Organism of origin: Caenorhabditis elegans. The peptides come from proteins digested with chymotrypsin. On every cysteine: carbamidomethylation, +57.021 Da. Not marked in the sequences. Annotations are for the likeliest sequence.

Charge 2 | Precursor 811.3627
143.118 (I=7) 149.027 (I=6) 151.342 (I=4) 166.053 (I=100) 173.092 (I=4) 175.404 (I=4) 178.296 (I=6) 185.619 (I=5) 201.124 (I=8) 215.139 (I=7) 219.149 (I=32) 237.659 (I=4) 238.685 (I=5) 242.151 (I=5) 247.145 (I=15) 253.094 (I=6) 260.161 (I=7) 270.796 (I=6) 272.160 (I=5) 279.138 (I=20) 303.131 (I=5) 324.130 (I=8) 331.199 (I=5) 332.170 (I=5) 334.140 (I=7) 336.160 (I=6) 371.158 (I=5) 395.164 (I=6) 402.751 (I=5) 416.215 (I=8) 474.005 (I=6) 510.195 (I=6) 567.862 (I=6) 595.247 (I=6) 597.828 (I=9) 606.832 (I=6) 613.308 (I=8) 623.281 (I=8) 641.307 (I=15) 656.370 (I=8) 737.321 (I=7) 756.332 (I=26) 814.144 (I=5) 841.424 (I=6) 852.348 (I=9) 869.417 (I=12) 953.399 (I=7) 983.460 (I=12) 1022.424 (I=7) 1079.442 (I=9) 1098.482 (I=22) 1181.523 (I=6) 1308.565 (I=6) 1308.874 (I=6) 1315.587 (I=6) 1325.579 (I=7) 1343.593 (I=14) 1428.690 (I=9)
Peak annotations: [(166.053, "y1 +M[+15.9949]"), (279.138, "y2 +I"), (336.160, "y3 +G"), (247.145, "b2 +FV"), (641.307, "b6"), (756.332, "b7 +D"), (869.417, "b8 +L"), (983.460, "b9 +N"), (1098.482, "b10 +D"), (1343.593, "b13 +TSG"), (215.139, "y2-CH4SO"), (272.160, "y3-CH4SO"), (1181.523, "b11-H2O"), (1325.579, "b13-H2O"), (219.149, "a2"), (613.308, "a6"), (841.424, "a8"), (1315.587, "a13"), (253.094, "internal HD"), (324.130, "internal DAH")]
What it could be:
1) FVADAHDLNDTSGIM[+15.9949] - near certain, 99%
Mass error: +1.1 ppm; Protein match: Cytochrome b-c1 complex subunit 1, mitochondrial (ucr-1, P98080); Protein positions: 346-360; Organism: Caenorhabditis elegans; Order taken from the database: F1-V2, A3-H6, T11-S12